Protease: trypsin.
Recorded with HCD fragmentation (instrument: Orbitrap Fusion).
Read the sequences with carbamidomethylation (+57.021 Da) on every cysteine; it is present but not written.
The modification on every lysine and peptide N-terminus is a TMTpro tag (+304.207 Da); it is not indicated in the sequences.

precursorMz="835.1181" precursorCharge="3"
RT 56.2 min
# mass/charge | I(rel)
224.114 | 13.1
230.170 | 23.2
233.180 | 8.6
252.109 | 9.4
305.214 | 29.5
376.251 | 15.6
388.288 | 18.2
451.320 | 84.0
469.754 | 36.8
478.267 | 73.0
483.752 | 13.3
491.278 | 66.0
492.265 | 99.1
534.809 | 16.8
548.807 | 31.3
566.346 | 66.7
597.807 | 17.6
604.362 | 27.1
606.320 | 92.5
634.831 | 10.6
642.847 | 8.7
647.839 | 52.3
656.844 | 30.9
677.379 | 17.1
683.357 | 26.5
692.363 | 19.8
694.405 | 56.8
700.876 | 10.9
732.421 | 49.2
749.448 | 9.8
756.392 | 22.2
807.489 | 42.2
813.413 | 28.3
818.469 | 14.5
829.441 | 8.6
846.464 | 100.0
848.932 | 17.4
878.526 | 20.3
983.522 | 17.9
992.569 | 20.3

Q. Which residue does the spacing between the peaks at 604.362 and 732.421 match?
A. The difference is 128.059, which corresponds to glutamine (Q), residue mass 128.059.

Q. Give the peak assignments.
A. 451.320 y1, 566.346 y2, 694.405 y3, 807.489 y4, 878.526 y5, 992.569 y6, 829.441 y12^2, 376.251 b1, 491.278 b2, 604.362 b3, 732.421 b4, 846.464 b5, 983.522 b6, 492.265 b6^2, 548.807 b7^2, 606.320 b8^2, 656.844 b9^2, 692.363 b10^2, 756.392 b11^2, 813.413 b12^2, 848.932 b13^2, 677.379 y3-NH3, 483.752 b6-NH3^2, 597.807 b8-NH3^2, 647.839 b9-H2O^2, 683.357 b10-H2O^2, 818.469 a5, 224.114 internal NH-CO, 252.109 internal NH, 305.214 cleaved tag

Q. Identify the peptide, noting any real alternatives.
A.
- ADLQNHLDTAQNALQDK (prob. 0.99)

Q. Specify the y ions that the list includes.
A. y1, y2, y3, y4, y5, y6 and y12.

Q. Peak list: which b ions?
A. b1, b2, b3, b4, b5, b6, b7, b8, b9, b10, b11, b12 and b13.

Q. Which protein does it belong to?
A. Early endosome antigen 1 (Eea1, A0A8I6AIN6), residues 810 to 826.